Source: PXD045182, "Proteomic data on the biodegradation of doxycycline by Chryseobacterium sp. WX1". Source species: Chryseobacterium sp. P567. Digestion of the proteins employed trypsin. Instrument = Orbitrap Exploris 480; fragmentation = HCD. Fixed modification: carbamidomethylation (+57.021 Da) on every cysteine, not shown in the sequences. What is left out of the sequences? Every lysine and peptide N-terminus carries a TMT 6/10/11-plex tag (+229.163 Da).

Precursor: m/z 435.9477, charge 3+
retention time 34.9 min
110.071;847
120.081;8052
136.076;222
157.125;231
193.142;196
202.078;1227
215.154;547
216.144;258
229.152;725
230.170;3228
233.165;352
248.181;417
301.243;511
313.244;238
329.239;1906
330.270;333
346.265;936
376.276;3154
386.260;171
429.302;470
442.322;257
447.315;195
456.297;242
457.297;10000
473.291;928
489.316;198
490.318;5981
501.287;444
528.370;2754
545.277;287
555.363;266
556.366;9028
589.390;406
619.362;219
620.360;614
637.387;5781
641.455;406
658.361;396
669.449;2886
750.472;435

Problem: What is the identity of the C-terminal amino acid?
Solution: K, that is, lysine.

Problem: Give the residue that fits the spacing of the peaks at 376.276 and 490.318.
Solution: Spacing 114.042 -> asparagine (N), residue mass 114.043.

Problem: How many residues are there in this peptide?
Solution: Number of residues: 7.

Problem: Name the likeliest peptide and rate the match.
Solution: VQVLFNK
How sure: very high

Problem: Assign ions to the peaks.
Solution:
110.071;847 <none>
120.081;8052 <Imm-F>
136.076;222 <none>
157.125;231 <none>
193.142;196 <none>
202.078;1227 <none>
215.154;547 <none>
216.144;258 <none>
229.152;725 <none>
230.170;3228 <cleaved tag>
233.165;352 <none>
248.181;417 <none>
301.243;511 <a1>
313.244;238 <none>
329.239;1906 <b1>
330.270;333 <none>
346.265;936 <none>
376.276;3154 <y1>
386.260;171 <none>
429.302;470 <a2>
442.322;257 <none>
447.315;195 <none>
456.297;242 <none>
457.297;10000 <b2>
473.291;928 <y2-NH3>
489.316;198 <none>
490.318;5981 <y2>
501.287;444 <none>
528.370;2754 <a3>
545.277;287 <none>
555.363;266 <none>
556.366;9028 <b3>
589.390;406 <none>
619.362;219 <none>
620.360;614 <y3-NH3>
637.387;5781 <y3>
641.455;406 <a4>
658.361;396 <none>
669.449;2886 <b4>
750.472;435 <y4>

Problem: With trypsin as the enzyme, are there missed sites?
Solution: No, none.

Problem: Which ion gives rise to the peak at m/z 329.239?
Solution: m/z 329.239 = b1; the first residue (V), charge 1+.

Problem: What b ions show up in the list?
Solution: b1, b2, b3 and b4.

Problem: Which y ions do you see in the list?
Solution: y1, y2, y3 and y4.